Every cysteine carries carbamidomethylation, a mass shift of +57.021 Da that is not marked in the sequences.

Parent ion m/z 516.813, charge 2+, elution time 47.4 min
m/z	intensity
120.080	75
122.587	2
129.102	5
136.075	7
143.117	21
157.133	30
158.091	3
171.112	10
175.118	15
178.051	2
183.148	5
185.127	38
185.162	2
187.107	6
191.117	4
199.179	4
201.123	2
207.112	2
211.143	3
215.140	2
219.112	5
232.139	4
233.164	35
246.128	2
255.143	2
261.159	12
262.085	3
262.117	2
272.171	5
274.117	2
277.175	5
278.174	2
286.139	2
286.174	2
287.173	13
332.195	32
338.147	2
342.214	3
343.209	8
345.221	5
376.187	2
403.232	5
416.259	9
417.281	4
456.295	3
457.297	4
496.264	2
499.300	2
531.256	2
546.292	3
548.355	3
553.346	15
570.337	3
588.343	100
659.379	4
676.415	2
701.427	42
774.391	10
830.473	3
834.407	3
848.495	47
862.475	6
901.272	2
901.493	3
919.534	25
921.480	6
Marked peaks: 175.118 is y1 | 232.139 is y2 | 345.221 is y3 | 416.259 is y4 | 588.343 is y6 | 701.427 is y7 | 848.495 is y8 | 919.534 is y9 | 185.127 is b2 | 332.195 is b3 | 158.091 is y1-NH3 | 499.300 is y5-H2O | 570.337 is y6-H2O | 342.214 is y7-H2O++ | 157.133 is a2 | 143.117 is internal LG-CO | 171.112 is internal LG | 191.117 is internal AF-CO | 219.112 is internal AF | 233.164 is internal FI-CO | 261.159 is internal FI | 286.174 is internal IAT | 403.232 is internal AFIA | 120.080 is imm F
Shortlist:
* IAFIATALGR (99%)
Mods: none | Matched intensity: 76% | Backbone bonds with an ion: 8 of 9 | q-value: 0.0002 | Taxon: Caenorhabditis elegans | Measured neutral mass: 1031.611 Da | Order not shown by the fragments: A5-T6

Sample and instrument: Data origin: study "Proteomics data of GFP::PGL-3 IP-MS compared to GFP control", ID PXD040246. The sample material stems from Caenorhabditis elegans. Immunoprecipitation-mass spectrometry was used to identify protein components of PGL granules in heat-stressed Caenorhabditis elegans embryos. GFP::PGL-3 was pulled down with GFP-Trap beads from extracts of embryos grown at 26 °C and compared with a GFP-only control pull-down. Recorded for this sample: material: embryos; treatment: heat stress (26 °C); extract: GFP-Trap immunoprecipitation. The proteins underwent trypsin digestion. The mass spectrometer used was Orbitrap Exploris 480, with HCD as the fragmentation method.